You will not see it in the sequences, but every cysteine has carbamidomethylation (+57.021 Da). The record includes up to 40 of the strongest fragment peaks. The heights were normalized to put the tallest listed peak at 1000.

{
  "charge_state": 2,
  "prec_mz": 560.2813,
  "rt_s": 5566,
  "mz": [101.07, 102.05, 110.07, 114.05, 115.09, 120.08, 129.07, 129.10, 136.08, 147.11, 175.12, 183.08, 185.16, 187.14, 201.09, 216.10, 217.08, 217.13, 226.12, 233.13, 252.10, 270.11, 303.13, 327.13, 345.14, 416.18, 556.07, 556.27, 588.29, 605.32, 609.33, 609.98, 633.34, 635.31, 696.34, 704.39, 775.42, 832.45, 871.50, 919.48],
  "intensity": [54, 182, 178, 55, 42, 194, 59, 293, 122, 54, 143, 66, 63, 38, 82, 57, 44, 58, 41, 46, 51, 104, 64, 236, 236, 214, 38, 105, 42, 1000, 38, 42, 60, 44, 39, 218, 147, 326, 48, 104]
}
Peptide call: [+42.0106]-ASSGAVPFWR
Confidence: almost certain
Alternatives: none close
Chemical formula: C52H74N14O14
Calculated monoisotopic mass: 1118.5509 Da
Precursor mass error: -2.5 ppm
Share of listed intensity explained: 68%
Cleavages seen: 7 of 9
Observed mass: 1118.548 Da
Peak annotations: 605.32 = y4 | 832.45 = y7 | 327.13 = b4-H2O | 345.14 = b4 | 704.39 = y5 | 416.18 = b5 | 120.08 = immonium F | 775.42 = y6 | 175.12 = y1 | 270.11 = b3-H2O | 919.48 = y8 | 201.09 = b2 | 183.08 = b2-H2O | 303.13 = internal SSGA | 129.07 = internal GA | 216.10 = internal SGA | 114.05 = b1 | 101.07 = internal GA-CO | 588.29 = y4-NH3

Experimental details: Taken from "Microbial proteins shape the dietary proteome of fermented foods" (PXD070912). Sample conditions: material: tempeh; extract: SDS lysate, S-Trap tryptic peptides. The protease used was trypsin. The instrument in this experiment was Orbitrap Exploris 480; ions were fragmented by HCD.